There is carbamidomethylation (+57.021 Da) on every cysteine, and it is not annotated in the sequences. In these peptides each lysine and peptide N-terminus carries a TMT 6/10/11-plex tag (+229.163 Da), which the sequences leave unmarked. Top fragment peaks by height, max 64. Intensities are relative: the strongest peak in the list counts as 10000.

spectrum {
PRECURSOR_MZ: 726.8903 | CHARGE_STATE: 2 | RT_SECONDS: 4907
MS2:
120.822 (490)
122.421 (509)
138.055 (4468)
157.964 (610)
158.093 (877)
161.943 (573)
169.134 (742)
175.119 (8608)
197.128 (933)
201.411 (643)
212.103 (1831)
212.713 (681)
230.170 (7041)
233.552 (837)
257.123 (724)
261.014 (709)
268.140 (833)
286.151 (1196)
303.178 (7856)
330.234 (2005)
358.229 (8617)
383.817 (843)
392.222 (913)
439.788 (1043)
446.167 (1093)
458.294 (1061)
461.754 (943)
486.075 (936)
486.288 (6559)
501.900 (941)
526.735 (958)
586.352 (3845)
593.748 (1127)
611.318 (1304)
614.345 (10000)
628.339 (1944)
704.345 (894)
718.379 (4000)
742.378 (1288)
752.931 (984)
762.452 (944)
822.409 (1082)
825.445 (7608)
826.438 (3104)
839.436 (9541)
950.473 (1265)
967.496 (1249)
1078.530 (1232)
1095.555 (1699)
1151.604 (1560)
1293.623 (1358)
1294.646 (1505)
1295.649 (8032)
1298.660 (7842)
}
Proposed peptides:
* QQQPNPVEQR, 0.99
Modifications: only the fixed ones
Molecular formula: C58[13C]4H102N19[15N]O20
Calculated mass: 1451.7684 Da
Explained intensity: 67%
Cleavages seen: 7 of 9
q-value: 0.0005
Protein: Myotubularin (MTM1, Q13496)
Protein positions: 547-556
Protein's organism: Homo sapiens
Measured neutral mass: 1451.766 Da
Interpreted peaks: 175.12 (y1), 303.18 (y2), 628.34 (y5), 742.38 (y6), 839.44 (y7), 967.50 (y8), 1095.56 (y9), 358.23 (b1), 486.29 (b2), 614.35 (b3), 825.45 (b5), 158.09 (y1-17), 286.15 (y2-17), 611.32 (y5-17), 822.41 (y7-17), 950.47 (y8-17), 1078.53 (y9-17), 330.23 (a1), 458.29 (a2), 586.35 (a3), 718.38 (precursor-17^2), 169.13 (internal-PV-28), 197.13 (internal-PV), 212.10 (internal-PN), 257.12 (internal-QQ), 230.17 (tag ion)

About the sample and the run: Organism(s): Homo sapiens. Experimental condition: material: lung tissue; clinical group: never-smoker lung adenocarcinoma without EGFR or ALK alteration; extract: tryptic peptides, high-pH reversed-phase fraction, global proteome; fraction: 13. Protein digestion was performed with trypsin. Mass spectrometer Q Exactive, fragmentation HCD.